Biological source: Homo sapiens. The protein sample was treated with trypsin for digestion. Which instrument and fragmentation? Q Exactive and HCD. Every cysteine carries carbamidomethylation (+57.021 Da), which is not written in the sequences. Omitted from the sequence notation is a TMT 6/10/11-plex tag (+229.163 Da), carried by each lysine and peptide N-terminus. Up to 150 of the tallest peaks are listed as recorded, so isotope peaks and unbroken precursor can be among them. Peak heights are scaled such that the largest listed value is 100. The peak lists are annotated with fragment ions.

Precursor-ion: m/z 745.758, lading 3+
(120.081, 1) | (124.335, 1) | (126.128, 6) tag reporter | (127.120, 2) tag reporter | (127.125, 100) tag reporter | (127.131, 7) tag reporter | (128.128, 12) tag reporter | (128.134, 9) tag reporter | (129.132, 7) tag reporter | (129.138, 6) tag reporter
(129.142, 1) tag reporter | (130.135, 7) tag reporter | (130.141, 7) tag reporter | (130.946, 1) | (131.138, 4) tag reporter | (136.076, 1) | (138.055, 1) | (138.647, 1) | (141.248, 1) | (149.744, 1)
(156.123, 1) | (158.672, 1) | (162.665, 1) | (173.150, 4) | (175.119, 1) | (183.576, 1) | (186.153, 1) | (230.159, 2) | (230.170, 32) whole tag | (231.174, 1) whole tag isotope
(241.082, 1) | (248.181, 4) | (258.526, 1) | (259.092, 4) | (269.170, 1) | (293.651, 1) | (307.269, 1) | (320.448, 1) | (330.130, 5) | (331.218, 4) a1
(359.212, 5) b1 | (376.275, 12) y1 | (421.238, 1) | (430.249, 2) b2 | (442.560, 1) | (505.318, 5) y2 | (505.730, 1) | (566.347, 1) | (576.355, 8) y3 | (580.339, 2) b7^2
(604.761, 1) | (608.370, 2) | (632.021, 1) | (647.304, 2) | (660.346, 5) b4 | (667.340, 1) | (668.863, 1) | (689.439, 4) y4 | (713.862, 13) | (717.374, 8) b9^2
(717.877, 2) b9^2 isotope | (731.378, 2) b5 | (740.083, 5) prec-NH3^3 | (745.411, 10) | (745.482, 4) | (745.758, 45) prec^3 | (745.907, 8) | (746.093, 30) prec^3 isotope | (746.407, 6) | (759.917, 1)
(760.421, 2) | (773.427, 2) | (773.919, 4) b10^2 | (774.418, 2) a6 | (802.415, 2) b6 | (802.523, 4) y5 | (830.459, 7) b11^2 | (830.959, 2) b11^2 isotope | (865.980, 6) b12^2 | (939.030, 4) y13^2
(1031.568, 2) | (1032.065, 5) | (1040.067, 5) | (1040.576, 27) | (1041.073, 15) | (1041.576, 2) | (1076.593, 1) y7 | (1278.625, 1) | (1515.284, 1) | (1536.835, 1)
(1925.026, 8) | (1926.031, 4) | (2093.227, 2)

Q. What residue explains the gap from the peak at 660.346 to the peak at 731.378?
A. The gap is 71.032, which matches alanine (A), residue mass 71.037.

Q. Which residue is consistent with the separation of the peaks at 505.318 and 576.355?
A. Gap: 71.037 | Match: alanine (A) | Residue mass: 71.037

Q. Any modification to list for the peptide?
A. Modifications to report: none.

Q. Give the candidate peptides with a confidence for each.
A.
#1 EATEAAKCNLLAEK | secure